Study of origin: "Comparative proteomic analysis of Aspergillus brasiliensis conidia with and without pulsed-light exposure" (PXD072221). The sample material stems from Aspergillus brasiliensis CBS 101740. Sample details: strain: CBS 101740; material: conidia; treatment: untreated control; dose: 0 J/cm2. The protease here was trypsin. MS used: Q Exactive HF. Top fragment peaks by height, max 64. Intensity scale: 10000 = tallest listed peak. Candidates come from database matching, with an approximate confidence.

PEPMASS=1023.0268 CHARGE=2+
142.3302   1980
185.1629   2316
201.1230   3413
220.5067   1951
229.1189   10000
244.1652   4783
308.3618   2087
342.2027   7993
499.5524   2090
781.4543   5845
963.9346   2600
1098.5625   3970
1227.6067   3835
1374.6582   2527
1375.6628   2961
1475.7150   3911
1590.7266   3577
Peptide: VELLDTFESETPVAQAAPK [0.90]
Modifications: none; Chemical formula: C91H145N21O32; Calculated mass: 2044.0365 Da; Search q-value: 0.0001; Source protein: Uncharacterized protein (ASPBRDRAFT_516784, A0A1L9UPW9); Residues whose order the peaks leave open: V1-E2, L4-D5, T6-F7, S9-T11, P12-A17, P18-K19
Assigned peaks:
mz,ion
229.1189,b2
342.2027,b3
781.4543,y8
244.1652,y2
1098.5625,y11
1475.7150,y14
1227.6067,y12
201.1230,a2